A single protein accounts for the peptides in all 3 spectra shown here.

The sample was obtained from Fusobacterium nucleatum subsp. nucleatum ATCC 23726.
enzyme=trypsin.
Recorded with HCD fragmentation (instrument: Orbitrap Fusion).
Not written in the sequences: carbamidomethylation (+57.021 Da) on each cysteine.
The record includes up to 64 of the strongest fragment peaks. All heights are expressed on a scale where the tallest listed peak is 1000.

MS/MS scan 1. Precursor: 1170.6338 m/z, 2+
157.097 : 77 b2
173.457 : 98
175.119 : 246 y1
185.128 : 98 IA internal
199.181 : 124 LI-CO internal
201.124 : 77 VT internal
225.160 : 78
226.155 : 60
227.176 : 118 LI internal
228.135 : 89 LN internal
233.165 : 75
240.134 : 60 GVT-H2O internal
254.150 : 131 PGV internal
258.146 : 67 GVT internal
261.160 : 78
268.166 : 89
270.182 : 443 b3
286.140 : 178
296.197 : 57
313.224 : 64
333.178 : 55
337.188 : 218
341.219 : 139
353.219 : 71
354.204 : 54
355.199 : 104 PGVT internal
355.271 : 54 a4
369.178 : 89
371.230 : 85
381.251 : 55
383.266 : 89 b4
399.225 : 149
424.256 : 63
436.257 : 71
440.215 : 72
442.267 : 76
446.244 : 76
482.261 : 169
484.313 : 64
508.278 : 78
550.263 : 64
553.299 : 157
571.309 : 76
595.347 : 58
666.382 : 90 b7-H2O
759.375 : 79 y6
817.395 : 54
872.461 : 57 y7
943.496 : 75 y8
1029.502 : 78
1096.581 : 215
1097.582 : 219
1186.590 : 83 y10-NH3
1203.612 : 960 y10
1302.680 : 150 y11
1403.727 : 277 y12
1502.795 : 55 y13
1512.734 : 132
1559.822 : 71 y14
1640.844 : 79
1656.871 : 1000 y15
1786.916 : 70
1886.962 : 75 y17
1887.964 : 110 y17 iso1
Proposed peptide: GVLIATEPGVTVPYALNNLQDR (0.99)

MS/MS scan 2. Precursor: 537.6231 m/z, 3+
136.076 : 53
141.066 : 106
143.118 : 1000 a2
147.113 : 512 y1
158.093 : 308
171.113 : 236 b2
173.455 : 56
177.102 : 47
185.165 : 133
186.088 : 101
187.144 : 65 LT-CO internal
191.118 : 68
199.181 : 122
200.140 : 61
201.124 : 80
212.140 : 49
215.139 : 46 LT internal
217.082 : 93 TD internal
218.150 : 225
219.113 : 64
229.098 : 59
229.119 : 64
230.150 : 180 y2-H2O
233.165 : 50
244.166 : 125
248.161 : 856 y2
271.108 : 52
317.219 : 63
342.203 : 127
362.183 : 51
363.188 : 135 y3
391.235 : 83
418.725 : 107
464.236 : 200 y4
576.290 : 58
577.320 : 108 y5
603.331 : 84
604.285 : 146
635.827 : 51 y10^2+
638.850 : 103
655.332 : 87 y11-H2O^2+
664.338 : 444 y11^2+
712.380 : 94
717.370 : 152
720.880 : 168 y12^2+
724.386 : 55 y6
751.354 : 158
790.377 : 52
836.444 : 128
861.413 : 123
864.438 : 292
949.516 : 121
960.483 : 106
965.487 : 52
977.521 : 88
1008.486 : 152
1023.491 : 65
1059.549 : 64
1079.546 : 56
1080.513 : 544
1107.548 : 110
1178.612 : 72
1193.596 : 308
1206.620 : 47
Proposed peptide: GLIGFRNEFLTDTK (0.99)

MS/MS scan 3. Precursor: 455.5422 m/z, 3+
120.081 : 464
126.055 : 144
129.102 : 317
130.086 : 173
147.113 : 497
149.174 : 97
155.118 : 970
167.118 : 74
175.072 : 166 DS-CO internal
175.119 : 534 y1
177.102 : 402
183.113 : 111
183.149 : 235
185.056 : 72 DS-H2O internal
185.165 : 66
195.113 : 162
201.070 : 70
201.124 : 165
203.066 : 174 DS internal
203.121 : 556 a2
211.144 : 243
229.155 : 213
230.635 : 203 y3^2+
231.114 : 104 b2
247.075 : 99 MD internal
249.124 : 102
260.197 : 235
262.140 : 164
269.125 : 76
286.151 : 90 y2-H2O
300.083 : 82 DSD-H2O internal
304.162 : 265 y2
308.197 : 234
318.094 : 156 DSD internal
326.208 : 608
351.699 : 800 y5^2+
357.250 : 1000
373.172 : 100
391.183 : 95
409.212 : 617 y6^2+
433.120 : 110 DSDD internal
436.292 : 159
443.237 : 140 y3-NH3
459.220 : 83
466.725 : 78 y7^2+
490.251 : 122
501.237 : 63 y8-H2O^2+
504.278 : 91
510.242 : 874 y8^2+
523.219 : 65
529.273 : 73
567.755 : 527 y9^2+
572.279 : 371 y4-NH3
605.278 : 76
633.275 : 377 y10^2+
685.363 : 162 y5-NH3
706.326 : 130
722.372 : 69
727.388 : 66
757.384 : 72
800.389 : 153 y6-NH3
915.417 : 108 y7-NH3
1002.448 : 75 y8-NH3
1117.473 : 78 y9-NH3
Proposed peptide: VMDSDDIERER (0.99)

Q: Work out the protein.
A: Large ribosomal subunit assembly factor BipA (typA, D5RAP1).

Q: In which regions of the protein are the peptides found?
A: VMDSDDIERER (42-52), GLIGFRNEFLTDTK (447-460), GVLIATEPGVTVPYALNNLQDR (485-506).

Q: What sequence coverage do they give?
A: The coverage comes to 47 of 605 residues, or 8%.